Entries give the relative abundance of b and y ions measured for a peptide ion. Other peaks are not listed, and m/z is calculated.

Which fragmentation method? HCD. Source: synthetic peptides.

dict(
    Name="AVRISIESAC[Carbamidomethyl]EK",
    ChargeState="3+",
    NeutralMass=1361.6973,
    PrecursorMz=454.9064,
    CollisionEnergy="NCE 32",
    peak_list={147.1128: (120, "y1"), 171.1128: (70, "b2"), 254.1152: (20, "y4²⁺"), 264.1686: (90, "b5²⁺"), 276.1554: (160, "y2"), 297.6312: (30, "y5²⁺"), 327.2139: (140, "b3"), 436.1860: (420, "y3"), 440.2980: (80, "b4"), 507.2232: (280, "y4"), 527.3300: (1000, "b5"), 594.2552: (850, "y5"), 596.8032: (130, "y10²⁺"), 640.4141: (540, "b6"), 646.3373: (50, "y11²⁺"), 723.2978: (390, "y6"), 769.4567: (120, "b7"), 836.3818: (20, "y7"), 856.4887: (20, "b8")}
)

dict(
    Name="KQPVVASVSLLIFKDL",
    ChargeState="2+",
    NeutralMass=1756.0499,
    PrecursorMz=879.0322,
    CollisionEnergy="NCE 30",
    peak_list={132.1019: (59, "y1"), 247.1288: (59, "y2"), 257.1608: (912, "b2"), 354.2136: (29, "b3"), 375.2238: (853, "y3"), 448.7636: (59, "b9²⁺"), 453.2820: (235, "b4"), 505.3057: (88, "b10²⁺"), 522.2922: (1000, "y4"), 552.3504: (265, "b5"), 561.8477: (265, "b11²⁺"), 618.3897: (118, "b12²⁺"), 623.3875: (147, "b6"), 635.3763: (323, "y5"), 710.4196: (59, "b7"), 748.4603: (176, "y6"), 750.9554: (412, "y14²⁺"), 755.9714: (59, "b14²⁺"), 809.4880: (147, "b8"), 813.4849: (676, "b15²⁺"), 814.9847: (206, "y15²⁺"), 861.5444: (118, "y7"), 896.5200: (118, "b9"), 948.5764: (235, "y8"), 1009.6041: (294, "b10"), 1047.6449: (88, "y9"), 1122.6881: (529, "b11"), 1134.6769: (265, "y10"), 1205.7140: (382, "y11"), 1235.7722: (559, "b12"), 1304.7825: (265, "y12"), 1382.8406: (176, "b13"), 1403.8508: (29, "y13"), 1500.9036: (559, "y14")}
)

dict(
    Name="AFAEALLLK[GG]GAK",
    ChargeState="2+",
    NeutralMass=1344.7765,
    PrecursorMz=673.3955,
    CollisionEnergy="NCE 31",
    peak_list={147.1128: (210, "y1"), 219.1128: (820, "b2"), 275.1714: (350, "y3"), 290.1499: (440, "b3"), 419.1925: (260, "b4"), 490.2296: (210, "b5"), 517.3093: (500, "y4"), 564.3428: (140, "y10²⁺"), 603.3137: (230, "b6"), 630.3933: (690, "y5"), 637.8770: (80, "y11²⁺"), 716.3978: (130, "b7"), 743.4774: (860, "y6"), 829.4818: (50, "b8"), 856.5615: (870, "y7"), 927.5986: (1000, "y8"), 1056.6411: (690, "y9"), 1071.6198: (60, "b9"), 1127.6783: (790, "y10")}
)

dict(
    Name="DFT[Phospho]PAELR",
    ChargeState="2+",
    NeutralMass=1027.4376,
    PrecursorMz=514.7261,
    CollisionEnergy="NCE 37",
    peak_list={175.1190: (180, "y1"), 263.1026: (70, "b2"), 288.2030: (320, "y2"), 293.1714: (250, "y5²⁺"), 417.2456: (120, "y3"), 444.1166: (60, "b3"), 488.2827: (300, "y4"), 585.3355: (1000, "y5")}
)

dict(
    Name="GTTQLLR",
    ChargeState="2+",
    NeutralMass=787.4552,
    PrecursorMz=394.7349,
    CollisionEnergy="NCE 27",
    peak_list={159.0764: (250, "b2"), 175.1190: (290, "y1"), 265.1765: (80, "y4²⁺"), 288.2030: (370, "y2"), 315.7003: (210, "y5²⁺"), 401.2871: (960, "y3"), 529.3456: (820, "y4"), 630.3933: (1000, "y5")}
)

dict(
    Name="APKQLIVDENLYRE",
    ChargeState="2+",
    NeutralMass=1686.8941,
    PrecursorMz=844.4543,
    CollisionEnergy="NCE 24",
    peak_list={169.0972: (100, "b2"), 297.1921: (280, "b3"), 425.2507: (240, "b4"), 467.2249: (100, "y3"), 538.3348: (290, "b5"), 651.4188: (360, "b6"), 694.3519: (140, "y5"), 750.4872: (120, "b7"), 760.4094: (1000, "y12²⁺"), 770.9277: (210, "b13²⁺"), 808.9358: (470, "y13²⁺"), 823.3945: (260, "y6"), 865.5142: (160, "b8"), 938.4214: (380, "y7"), 994.5568: (80, "b9"), 1037.4899: (590, "y8"), 1150.5739: (520, "y9"), 1263.6580: (510, "y10"), 1391.7166: (400, "y11"), 1519.8115: (90, "y12")}
)

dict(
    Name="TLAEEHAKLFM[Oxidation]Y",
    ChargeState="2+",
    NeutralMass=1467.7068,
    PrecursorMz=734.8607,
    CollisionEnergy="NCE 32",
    peak_list={182.0812: (90, "y1"), 215.1390: (1000, "b2"), 286.1761: (330, "b3"), 329.1166: (400, "y2"), 415.2187: (140, "b4"), 440.7298: (20, "b8²⁺"), 463.2336: (90, "y7²⁺"), 476.1850: (160, "y3"), 497.2718: (30, "b9²⁺"), 527.7549: (50, "y8²⁺"), 544.2613: (50, "b5"), 570.8060: (50, "b10²⁺"), 589.2690: (40, "y4"), 592.2762: (80, "y9²⁺"), 627.7948: (330, "y10²⁺"), 644.3237: (70, "b11²⁺"), 681.3203: (190, "b6"), 684.3369: (90, "y11²⁺"), 717.3640: (260, "y5"), 752.3574: (250, "b7"), 788.4011: (320, "y6"), 880.4523: (250, "b8"), 925.4600: (330, "y7"), 993.5364: (240, "b9"), 1054.5027: (170, "y8"), 1140.6047: (240, "b10"), 1183.5452: (140, "y9"), 1254.5823: (340, "y10")}
)

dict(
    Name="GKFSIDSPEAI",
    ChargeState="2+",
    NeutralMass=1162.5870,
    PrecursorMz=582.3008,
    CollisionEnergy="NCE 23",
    peak_list={132.1019: (670, "y1"), 186.1237: (190, "b2"), 203.1390: (730, "y2"), 332.1816: (30, "y3"), 333.1921: (50, "b3"), 416.7136: (40, "b8²⁺"), 420.2242: (100, "b4"), 429.2344: (490, "y4"), 481.2349: (170, "b9²⁺"), 516.2664: (210, "y5"), 516.7535: (580, "b10²⁺"), 533.3082: (310, "b5"), 631.2933: (120, "y6"), 648.3351: (290, "b6"), 735.3672: (320, "b7"), 744.3774: (50, "y7"), 831.4094: (30, "y8"), 832.4199: (50, "b8"), 961.4625: (990, "b9"), 978.4778: (80, "y9"), 1032.4996: (1000, "b10")}
)

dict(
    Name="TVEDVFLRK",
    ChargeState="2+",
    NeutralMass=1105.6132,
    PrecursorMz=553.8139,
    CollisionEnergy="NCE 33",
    peak_list={147.1128: (30, "y1"), 201.1234: (380, "b2"), 303.2139: (40, "y2"), 330.1660: (30, "b3"), 331.7210: (20, "y5²⁺"), 389.2345: (30, "y6²⁺"), 416.2980: (60, "y3"), 445.1929: (60, "b4"), 453.7558: (110, "y7²⁺"), 503.2900: (80, "y8²⁺"), 563.3664: (240, "y4"), 662.4348: (260, "y5"), 777.4617: (310, "y6"), 906.5043: (1000, "y7"), 1005.5728: (30, "y8")}
)